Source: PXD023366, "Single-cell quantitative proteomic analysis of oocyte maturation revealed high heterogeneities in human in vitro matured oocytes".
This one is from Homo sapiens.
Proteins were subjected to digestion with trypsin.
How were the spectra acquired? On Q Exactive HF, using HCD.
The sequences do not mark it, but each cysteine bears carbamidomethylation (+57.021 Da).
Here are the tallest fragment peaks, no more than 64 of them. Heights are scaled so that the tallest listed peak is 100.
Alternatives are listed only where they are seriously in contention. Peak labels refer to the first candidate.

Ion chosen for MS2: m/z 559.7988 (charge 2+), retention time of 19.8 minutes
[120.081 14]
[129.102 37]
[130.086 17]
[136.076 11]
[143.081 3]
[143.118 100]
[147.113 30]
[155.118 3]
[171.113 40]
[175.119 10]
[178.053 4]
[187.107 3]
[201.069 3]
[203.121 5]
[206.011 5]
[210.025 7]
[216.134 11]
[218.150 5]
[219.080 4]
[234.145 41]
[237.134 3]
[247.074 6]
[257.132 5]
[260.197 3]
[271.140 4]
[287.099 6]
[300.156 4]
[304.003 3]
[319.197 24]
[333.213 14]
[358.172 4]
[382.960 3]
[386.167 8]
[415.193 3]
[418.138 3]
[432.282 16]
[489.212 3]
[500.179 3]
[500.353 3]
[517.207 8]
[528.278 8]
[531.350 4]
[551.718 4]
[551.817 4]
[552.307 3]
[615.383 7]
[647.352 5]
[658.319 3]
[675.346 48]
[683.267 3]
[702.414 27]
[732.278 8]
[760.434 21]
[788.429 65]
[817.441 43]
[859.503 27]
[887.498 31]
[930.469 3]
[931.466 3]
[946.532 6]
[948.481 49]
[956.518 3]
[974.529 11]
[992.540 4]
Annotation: y1-H2O (129.102); y1-NH3 (130.086); a2 (143.118); y1 (147.113); b2 (171.113); y2 (218.150); int MD-CO (219.080); int MD (247.074); int GNV (271.140); int DGN (287.099); y3 (319.197); int DGNV (386.167); int MDGN (418.138); y4 (432.282); y5 (531.350); y7 (702.414); y8 (817.441); y9-H2O (930.469); y9-H2O isotope (931.466); y9 (948.481)
Interpretation: AVMDGNVITAK
Reliability: 99%
Could also be: nothing close
Calculated mass: 1117.5801 Da
Precursor error: +2.6 ppm
Matched intensity: 49%
Bond coverage: 8 of 10
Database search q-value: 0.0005
Source protein: Ketimine reductase mu-crystallin (CRYM, Q14894)
Termini: one end was not made by the enzyme
Order not fixed by the main ion series: A1-V2, G5-N6